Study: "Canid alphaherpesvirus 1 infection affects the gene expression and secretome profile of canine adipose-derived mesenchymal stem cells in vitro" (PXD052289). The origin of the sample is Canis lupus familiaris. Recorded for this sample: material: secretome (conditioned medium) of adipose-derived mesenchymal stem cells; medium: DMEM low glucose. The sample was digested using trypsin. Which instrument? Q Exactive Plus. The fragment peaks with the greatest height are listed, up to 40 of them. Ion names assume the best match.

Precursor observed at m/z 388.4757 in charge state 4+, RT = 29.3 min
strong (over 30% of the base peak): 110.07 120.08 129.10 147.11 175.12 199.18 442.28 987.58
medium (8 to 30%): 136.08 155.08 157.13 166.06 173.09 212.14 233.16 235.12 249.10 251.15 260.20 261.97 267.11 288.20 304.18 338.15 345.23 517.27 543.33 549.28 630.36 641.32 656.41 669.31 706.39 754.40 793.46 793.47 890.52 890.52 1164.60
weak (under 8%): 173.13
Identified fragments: imm. H (110.07), internal PG (155.08), y1 (175.12), a2 (199.18), internal HP (235.12), internal EH-H2O (249.10), internal HL (251.15), internal EH (267.11), y2 (288.20), internal AEH (338.15), y3 (345.23), y4 (442.28), y5 (543.33), y6 (656.41), y7 (793.47), y8 (890.52), y9 (987.58)
Sequences that fit: {"LIAEHPPHLTPGIR": "confident"}
PTMs: none
Error: +0.5 ppm
Explained intensity: 56%
Backbone bonds with an ion: 9 of 13
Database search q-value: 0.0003
Order taken from the database: L1-H5